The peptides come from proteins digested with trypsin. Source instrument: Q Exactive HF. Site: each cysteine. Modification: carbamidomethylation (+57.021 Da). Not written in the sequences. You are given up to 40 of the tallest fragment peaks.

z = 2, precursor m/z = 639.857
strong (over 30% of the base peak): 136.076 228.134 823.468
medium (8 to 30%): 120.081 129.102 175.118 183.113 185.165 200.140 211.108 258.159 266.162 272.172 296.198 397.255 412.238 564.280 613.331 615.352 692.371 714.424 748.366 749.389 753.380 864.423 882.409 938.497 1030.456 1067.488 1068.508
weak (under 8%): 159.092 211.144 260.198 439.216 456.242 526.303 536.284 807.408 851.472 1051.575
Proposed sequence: LNIDPLSEHKI (prob. 0.99)
Molecular formula: C57H95N15O18; Theoretical neutral mass: 1277.6980 Da; Explained intensity: 52%; Backbone bonds with an ion: 7 of 10; Neutral mass: 1277.699 Da; Stretches of unproven order: L1-N2, P5-L6, K10-I11
Explained peaks: 260.198 y2, 397.255 y3, 526.303 y4, 613.331 y5, 823.468 y7, 412.238 y7++, 938.497 y8, 1051.575 y9, 228.134 b2, 456.242 b4, 211.108 b2-NH3, 439.216 b4-NH3, 200.140 a2, 211.144 int(PL), 266.162 int(HK), 564.280 int(PLSEH), 692.371 int(PLSEHK)